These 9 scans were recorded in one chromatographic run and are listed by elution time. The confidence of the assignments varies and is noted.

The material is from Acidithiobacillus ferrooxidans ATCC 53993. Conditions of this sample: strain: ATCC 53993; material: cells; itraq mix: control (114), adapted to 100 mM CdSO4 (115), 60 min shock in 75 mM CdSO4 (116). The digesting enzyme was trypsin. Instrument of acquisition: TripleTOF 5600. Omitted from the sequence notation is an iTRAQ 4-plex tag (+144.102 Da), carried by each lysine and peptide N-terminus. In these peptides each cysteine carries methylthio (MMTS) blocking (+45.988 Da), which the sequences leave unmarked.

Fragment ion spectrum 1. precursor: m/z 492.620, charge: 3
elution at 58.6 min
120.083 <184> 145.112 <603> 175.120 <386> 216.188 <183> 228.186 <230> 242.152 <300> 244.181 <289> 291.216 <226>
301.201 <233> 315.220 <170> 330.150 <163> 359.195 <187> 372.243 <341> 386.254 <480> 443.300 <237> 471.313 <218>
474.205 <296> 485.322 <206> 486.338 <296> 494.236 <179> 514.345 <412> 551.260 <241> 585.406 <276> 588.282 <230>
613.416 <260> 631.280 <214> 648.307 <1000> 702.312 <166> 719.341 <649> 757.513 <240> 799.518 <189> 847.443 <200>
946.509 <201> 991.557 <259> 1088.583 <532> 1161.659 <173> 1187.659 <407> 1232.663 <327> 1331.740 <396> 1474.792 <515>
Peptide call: VAAVKAPGFGDR
Match probability: 0.99
Species: Acidithiobacillus ferrooxidans
Neutral mass: 1474.838 Da
Assigned peaks: imm(F) (120.083) | y1 (175.120) | a1 (216.188) | internal AAV (242.152) | b1 (244.181) | b2 (315.220) | b3 (386.254) | b4 (485.322) | y4 (494.236) | y5 (551.260) | y6-17 (631.280) | y6 (648.307) | y7-17 (702.312) | y7 (719.341) | b5 (757.513) | y8 (991.557) | y10 (1161.659) | y11 (1232.663)

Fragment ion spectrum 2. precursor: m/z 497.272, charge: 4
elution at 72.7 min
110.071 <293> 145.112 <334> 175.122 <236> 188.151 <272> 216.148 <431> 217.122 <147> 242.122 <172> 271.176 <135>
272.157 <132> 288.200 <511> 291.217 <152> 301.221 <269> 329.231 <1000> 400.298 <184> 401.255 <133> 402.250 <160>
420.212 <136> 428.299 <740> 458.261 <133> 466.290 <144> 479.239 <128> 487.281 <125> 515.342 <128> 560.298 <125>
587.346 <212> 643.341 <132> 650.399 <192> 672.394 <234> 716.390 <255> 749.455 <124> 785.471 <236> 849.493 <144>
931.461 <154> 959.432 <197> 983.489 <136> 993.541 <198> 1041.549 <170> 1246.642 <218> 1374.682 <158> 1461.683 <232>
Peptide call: AIVPSGASTGEREAVELR
Match probability: 0.99
Species: Acidithiobacillus ferrooxidans
Neutral mass: 1985.059 Da
Assigned peaks: y1 (175.122) | a1 (188.151) | b1 (216.148) | y2-17 (271.176) | y2 (288.200) | b2 (329.231) | a3 (400.298) | b3 (428.299) | y5 (587.346) | y6 (716.390) | prec^2+ (993.541) | y9-17 (1041.549) | y11 (1246.642) | y13 (1374.682)

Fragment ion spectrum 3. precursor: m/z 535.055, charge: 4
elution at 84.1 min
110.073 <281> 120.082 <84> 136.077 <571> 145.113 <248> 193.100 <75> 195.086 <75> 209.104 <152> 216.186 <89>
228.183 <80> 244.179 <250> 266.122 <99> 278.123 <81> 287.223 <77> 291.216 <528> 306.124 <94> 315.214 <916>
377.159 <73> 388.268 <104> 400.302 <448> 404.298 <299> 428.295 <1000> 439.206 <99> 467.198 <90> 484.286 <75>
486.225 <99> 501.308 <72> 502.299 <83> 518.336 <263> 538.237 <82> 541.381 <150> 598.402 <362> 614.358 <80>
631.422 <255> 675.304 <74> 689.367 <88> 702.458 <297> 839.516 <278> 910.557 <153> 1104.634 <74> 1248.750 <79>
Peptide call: VAIIGYGSQGHAHALNLK
Match probability: 0.99
Species: Acidithiobacillus ferrooxidans
Neutral mass: 2136.191 Da
Assigned peaks: imm(H) (110.073) | imm(Y) (136.077) | internal GH (195.086) | internal HA (209.104) | a1 (216.186) | b1 (244.179) | internal GHA (266.122) | a2 (287.223) | y1 (291.216) | b2 (315.214) | a3 (400.302) | y2 (404.298) | b3 (428.295) | y3-17 (501.308) | y3 (518.336) | b4 (541.381) | b5 (598.402) | y4 (631.422) | y5 (702.458) | y6 (839.516) | y7 (910.557) | y9 (1104.634)

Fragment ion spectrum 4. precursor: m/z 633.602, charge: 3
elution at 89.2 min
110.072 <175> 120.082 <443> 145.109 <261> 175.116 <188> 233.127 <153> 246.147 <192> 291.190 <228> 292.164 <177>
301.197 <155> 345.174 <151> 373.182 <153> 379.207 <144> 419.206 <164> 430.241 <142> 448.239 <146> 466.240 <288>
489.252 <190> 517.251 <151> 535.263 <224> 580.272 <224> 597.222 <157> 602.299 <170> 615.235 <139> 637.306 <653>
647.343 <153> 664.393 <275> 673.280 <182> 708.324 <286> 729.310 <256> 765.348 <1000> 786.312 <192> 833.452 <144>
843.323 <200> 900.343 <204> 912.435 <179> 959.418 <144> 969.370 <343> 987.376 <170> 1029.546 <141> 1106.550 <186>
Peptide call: FSSCGGGGGSFGAGGGFGSR
Match probability: 0.90
Species: Homo sapiens
Neutral mass: 1897.784 Da
Assigned peaks: imm(F) (120.082) | tag ion (145.109) | y1 (175.116) | b2 (379.207) | b3-18 (448.239) | b3 (466.240) | b4-18 (597.222) | b4 (615.235) | y7 (637.306) | b7 (786.312) | b8 (843.323) | b9 (900.343) | y10 (912.435) | b10-18 (969.370) | b10 (987.376)

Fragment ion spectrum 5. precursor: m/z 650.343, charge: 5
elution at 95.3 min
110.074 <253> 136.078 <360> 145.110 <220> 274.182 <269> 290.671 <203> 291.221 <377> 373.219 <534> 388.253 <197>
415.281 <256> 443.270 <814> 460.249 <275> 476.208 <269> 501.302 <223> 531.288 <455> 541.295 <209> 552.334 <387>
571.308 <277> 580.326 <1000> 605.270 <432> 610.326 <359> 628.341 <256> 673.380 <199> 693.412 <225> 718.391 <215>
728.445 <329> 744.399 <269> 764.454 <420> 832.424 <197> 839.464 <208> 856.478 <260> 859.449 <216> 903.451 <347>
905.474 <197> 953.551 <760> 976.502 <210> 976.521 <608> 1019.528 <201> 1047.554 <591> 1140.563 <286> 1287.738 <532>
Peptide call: SEDEVKAIQAQYTSGLVTEGERYNK
Match probability: 0.60
Neutral mass: 3246.679 Da
Assigned peaks: imm(Y) (136.078) | tag ion (145.110) | b3 (476.208) | b11^2+ (744.399) | b6 (976.521) | b7 (1047.554) | y8 (1140.563)

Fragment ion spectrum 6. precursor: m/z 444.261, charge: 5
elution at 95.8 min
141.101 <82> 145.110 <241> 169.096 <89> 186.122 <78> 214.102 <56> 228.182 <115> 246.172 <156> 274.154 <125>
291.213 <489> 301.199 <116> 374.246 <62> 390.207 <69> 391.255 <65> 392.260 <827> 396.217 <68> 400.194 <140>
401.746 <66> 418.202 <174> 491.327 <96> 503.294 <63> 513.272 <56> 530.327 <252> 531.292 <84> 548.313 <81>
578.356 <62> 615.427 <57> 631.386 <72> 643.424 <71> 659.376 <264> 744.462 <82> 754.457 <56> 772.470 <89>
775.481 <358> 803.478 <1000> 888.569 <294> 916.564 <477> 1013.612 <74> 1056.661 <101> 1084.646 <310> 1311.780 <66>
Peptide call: EGSLKIPAINVNDSVTK
Match probability: 0.99
Species: Acidithiobacillus ferrooxidans
Neutral mass: 2216.269 Da
Assigned peaks: internal PA-28 (141.101) | tag ion (145.110) | internal PA (169.096) | y3^2+ (246.172) | b1 (274.154) | y1 (291.213) | y2-18 (374.246) | a3 (390.207) | y2 (392.260) | b3-18 (400.194) | b3 (418.202) | y3 (491.327) | a4 (503.294) | b4-18 (513.272) | b4 (531.292) | y4 (578.356) | a5 (775.481) | b5 (803.478) | a6 (888.569) | b6 (916.564) | b7 (1013.612) | a8 (1056.661) | b8 (1084.646) | b10 (1311.780)

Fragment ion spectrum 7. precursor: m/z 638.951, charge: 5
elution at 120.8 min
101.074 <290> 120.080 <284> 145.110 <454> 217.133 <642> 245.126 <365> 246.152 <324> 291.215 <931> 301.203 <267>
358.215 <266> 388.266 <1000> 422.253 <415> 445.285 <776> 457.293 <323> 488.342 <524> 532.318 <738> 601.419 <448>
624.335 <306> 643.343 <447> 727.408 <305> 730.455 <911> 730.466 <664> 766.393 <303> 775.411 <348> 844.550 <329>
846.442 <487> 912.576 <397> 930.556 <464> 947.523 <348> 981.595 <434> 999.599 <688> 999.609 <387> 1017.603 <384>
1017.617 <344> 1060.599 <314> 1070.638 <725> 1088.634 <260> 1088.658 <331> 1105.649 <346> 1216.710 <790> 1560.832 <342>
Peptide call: AKIELSSAQQTDVNLPFITADQSGPK
Match probability: 0.99
Species: Acidithiobacillus ferrooxidans
Neutral mass: 3189.719 Da
Assigned peaks: imm(F) (120.080) | tag ion (145.110) | internal PF-28 (217.133) | internal PF (245.126) | y1 (291.215) | y2 (388.266) | y3 (445.285) | b2 (488.342) | y4 (532.318) | b3 (601.419) | y5-17 (643.343) | b4 (730.466) | y6 (775.411) | y7 (846.442) | b6-18 (912.576) | b7-18 (999.609) | b7 (1017.617) | b8-18 (1070.638) | b8 (1088.658) | b9 (1216.710) | b12 (1560.832)

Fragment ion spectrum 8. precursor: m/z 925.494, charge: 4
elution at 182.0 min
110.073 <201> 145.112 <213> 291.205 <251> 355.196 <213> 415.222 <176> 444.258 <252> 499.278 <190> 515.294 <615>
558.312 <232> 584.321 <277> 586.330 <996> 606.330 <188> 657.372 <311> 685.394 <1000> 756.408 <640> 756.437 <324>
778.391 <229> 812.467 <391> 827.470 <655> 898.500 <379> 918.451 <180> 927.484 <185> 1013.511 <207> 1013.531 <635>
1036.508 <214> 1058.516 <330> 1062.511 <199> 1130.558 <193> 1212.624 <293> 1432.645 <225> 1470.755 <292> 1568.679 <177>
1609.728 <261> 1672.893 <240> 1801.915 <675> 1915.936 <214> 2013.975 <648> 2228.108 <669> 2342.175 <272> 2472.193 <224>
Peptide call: EVAAAVAAADVVM[Oxidation]ILTPDEGQGALYRDEIAPNIR
Match probability: 0.90
Species: Acidithiobacillus ferrooxidans
Neutral mass: 3697.947 Da
Assigned peaks: b3 (444.258) | b4 (515.294) | b5 (586.330) | b6 (685.394) | b7 (756.437) | y7 (812.467) | b8 (827.470) | b9 (898.500) | y8 (927.484) | b10 (1013.531) | y13-17 (1470.755) | y15 (1672.893) | y16 (1801.915) | y18 (2013.975) | y20 (2228.108)

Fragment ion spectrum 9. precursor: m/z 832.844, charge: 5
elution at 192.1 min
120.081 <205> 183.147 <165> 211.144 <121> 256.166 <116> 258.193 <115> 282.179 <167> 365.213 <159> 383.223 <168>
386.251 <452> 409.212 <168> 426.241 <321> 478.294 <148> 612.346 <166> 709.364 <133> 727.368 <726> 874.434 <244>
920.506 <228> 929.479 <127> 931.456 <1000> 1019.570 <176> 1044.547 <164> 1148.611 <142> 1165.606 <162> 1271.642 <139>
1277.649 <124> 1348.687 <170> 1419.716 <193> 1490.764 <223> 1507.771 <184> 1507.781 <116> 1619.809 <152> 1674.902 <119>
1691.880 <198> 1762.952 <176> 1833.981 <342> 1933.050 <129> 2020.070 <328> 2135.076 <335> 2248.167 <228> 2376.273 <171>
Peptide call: IQPEDFGLSSAPLATLQIDSVAAALAAAEEVLQNRPGPR
Match probability: 0.90
Species: Acidithiobacillus ferrooxidans
Neutral mass: 4159.184 Da
Assigned peaks: imm(F) (120.081) | internal PL-28 (183.147) | internal PL (211.144) | internal AAL (256.166) | b1 (258.193) | internal APL (282.179) | internal PLAT (383.223) | b2 (386.251) | y4-17 (409.212) | y4 (426.241) | b4 (612.346) | b5-18 (709.364) | b5 (727.368) | b6 (874.434) | y8-17 (920.506) | b7 (931.456) | y9-17 (1019.570) | b8 (1044.547) | y10-17 (1148.611) | b11-18 (1271.642) | y11-17 (1277.649) | y12-17 (1348.687) | y13-17 (1419.716) | y14-17 (1490.764) | y14 (1507.781) | y16-17 (1674.902) | y16 (1691.880) | y17 (1762.952) | y18 (1833.981) | y19 (1933.050) | y20 (2020.070) | y21 (2135.076) | y22 (2248.167) | y23 (2376.273)